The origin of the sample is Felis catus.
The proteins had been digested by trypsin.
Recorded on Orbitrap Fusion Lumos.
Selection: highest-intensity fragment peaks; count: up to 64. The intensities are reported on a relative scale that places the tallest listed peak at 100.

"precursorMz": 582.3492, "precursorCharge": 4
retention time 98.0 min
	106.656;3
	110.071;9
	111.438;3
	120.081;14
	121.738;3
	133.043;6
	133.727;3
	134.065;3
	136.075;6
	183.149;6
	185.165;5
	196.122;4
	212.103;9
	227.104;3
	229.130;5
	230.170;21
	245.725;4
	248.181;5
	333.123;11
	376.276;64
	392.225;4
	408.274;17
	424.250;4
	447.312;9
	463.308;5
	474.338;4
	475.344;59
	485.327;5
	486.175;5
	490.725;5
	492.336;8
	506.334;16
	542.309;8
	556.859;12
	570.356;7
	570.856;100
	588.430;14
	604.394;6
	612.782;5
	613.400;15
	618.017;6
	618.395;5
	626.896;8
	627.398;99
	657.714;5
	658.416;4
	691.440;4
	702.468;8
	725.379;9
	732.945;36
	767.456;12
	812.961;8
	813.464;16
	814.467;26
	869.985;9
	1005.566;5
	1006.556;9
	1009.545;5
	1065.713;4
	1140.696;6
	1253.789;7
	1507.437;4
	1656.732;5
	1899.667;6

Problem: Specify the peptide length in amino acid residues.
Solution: Its length is 14 residues.

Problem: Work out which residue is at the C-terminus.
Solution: K = lysine.

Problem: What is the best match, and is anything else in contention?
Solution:
  [+229.1629]-EVK[+229.1629]PVELPNC[+57.0215]NLVK[+229.1629]: 99%

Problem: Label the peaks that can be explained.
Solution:
b6(2+)	570.856
b7(2+)	627.398
y1	376.276
y2	475.344
b9(2+)	732.945
whole tag	230.170
b3(2+)	408.274
b5(2+)	506.334
y3	588.430
internal-PN	212.103
b11(2+)	869.985
y4	702.468
b10(2+)	812.961
b7	1253.789
b6	1140.696
Imm-C(cam)	133.043
b7-H2O(2+)	618.395
internal-PNC[+57.0215]N	486.175

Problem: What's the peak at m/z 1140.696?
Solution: The annotation at m/z 1140.696 is b6, which stands for the first 6 residues (EVKPVE), charge 1+.

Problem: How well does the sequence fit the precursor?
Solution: The computed m/z is 582.3497; the error is therefore -0.9 ppm.